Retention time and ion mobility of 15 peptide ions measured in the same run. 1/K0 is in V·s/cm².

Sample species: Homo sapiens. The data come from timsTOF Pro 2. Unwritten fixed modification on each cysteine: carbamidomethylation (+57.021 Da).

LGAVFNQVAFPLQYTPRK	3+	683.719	39.6	0.932
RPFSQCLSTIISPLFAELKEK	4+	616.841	45.4	0.905
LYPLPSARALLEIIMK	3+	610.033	52.2	0.912
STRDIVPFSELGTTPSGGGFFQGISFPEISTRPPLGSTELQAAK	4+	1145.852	47.2	1.003
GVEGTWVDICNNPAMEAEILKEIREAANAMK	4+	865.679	50.1	1.044
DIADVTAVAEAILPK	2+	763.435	50.9	1.117
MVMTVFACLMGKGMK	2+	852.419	42.9	1.150
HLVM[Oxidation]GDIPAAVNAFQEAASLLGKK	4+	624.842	45.9	0.893
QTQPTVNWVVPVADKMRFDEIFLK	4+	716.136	45.3	0.967
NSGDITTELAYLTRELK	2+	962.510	44.6	1.197
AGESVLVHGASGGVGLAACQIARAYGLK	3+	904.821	39.1	1.187
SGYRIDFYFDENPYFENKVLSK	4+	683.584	40.3	0.914
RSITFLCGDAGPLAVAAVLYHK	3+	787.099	43.5	1.070
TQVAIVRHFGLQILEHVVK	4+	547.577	39.4	0.820
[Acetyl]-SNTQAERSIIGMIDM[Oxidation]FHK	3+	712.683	44.0	0.958